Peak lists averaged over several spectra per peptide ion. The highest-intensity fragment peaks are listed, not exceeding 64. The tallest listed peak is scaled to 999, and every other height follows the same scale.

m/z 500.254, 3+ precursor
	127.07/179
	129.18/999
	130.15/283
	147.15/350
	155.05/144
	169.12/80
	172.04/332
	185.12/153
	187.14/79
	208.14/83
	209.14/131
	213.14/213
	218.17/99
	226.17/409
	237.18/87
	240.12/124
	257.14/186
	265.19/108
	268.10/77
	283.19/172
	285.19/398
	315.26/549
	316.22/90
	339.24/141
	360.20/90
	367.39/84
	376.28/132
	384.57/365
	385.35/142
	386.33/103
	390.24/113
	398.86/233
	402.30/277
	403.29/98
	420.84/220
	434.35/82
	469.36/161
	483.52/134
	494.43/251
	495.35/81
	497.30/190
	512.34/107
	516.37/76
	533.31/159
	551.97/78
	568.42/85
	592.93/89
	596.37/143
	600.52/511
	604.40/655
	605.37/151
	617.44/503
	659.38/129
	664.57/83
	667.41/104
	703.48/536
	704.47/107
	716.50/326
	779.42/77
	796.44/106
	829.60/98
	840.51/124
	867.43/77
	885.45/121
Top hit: GNKPDFHVAMSPAK
Posterior probability: 0.99
Chemical formula: C66H103N19O19S
Calculated monoisotopic mass: 1497.7398 Da
Bond coverage: 12 of 13
Order not fixed by the main ion series: G1-N2
Peak annotations: y1-H2O (129.18), y1 (147.15), b2-NH3 (155.05), b2 (172.04), y2 (218.17), b3-NH3 (283.19), y3 (315.26), b7++ (398.86), y4 (402.30), y4 isotope (403.29), y8++ (420.84), b5 (512.34), y5-NH3 (516.37), y5 (533.31), y10++ (551.97), b11++ (592.93), y11++ (600.52), y6 (604.40), y6 isotope (605.37), b6 (659.38), y12++ (664.57), y7 (703.48), y7 isotope (704.47), b7-NH3 (779.42), b7 (796.44), y8 (840.51)

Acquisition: The sample comes from Zea mays. Fragmentation was done with HCD. Fragments were measured at unit resolution, so match them within 0.5 m/z.